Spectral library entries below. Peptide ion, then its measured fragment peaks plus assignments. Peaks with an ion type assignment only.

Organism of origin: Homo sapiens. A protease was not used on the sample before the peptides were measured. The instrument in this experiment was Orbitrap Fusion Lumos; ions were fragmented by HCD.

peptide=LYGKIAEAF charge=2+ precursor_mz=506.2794
120.081 375 Imm-F
136.076 701 Imm-Y
166.086 752 y1
185.128 42 IA internal
186.124 124 GK internal
201.087 47 AE internal
237.123 233 y2
249.160 999 a2
272.125 41 AEA internal
277.155 153 b2
299.208 86 GKI internal
314.171 69 IAE internal
349.187 87 YGK internal
370.245 123 GKIA internal
385.208 90 IAEA internal
462.271 151 b4
550.287 43 y5
557.344 50 b5-H2O
575.356 59 b5
646.394 90 b6
678.385 37 y6
735.404 960 y7
775.436 178 b7
818.475 30 a8
846.472 180 b8
880.457 41 y8-H2O
898.467 496 y8
Probability: 0.99

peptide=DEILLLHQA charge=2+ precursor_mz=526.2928
110.071 131 Imm-H
217.082 606 a2
245.077 999 b2
355.173 484 y3
358.162 412 b3
468.258 261 y4
471.245 142 b4
477.320 162 LLLH internal
492.293 181 LLHQ internal
517.291 116 parent-H2O²⁺
581.341 397 y5
694.426 432 y6
807.511 149 y7
Probability: 0.99